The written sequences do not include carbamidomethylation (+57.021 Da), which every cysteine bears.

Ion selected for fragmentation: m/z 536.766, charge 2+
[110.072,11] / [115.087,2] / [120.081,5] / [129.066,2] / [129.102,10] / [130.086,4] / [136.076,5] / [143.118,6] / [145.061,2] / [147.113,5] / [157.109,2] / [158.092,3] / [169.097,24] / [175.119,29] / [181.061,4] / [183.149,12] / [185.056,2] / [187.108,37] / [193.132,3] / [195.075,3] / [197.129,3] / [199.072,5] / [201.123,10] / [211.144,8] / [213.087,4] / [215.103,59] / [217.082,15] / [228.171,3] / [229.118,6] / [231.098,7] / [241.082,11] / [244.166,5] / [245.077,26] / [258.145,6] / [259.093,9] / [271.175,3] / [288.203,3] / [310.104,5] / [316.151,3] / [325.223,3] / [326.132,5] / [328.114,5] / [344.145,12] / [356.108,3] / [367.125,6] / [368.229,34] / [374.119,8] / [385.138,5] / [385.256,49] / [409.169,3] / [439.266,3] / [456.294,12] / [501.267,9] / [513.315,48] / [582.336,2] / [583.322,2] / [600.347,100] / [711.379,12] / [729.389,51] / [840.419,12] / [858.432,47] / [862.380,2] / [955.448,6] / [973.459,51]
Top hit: VDEESGAPLR
Assignment confidence: 99%
Close rivals: none in contention
Chemical formula: C44H73N13O18; Theoretical neutral mass: 1071.5197 Da; Share of listed intensity explained: 84%; Bond coverage: 9 of 9; From protein: Structural maintenance of chromosomes protein (LOC118275639, A0A9R0DDT6); Residues: 288-297; Organism: Spodoptera frugiperda; Precursor neutral mass: 1071.517 Da; Order not shown by the fragments: none
Ions assigned: int(GA) = 129.066; int(SG) = 145.061; y1-H2O = 157.109; y1-NH3 = 158.092; int(AP) = 169.097; y1 = 175.119; int(PL-CO) = 183.149; a2 = 187.108; int(ES-H2O) = 199.072; int(PL) = 211.144; b2 = 215.103; int(ES) = 217.082; int(EE-CO) = 231.098; int(EE-H2O) = 241.082; int(DE) = 245.077; int(EE) = 259.093; y2-NH3 = 271.175; y2 = 288.203; a3 = 316.151; b3-H2O = 326.132; b3 = 344.145; int(DEE-H2O) = 356.108; y3-NH3 = 368.229; int(DEE) = 374.119; y3 = 385.256; y4-NH3 = 439.266; y4 = 456.294; y5 = 513.315; y6-H2O = 582.336; y6-NH3 = 583.322; y6 = 600.347; y7-H2O = 711.379; y7 = 729.389; y8-H2O = 840.419; y8 = 858.432; y9-H2O = 955.448; y9 = 973.459

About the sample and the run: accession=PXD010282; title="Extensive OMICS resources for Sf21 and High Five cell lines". Species listed for the study: Spodoptera frugiperda and Trichoplusia ni. Experimental condition: strain: Sf21; material: cells; extract: tryptic peptides, high pH reversed-phase prefractionated; method: MaxQuant Andromeda peak list, HCD FTMS. Protease: trypsin. Processing: isotope clusters collapsed and converted to charge 1; other peaks left as measured.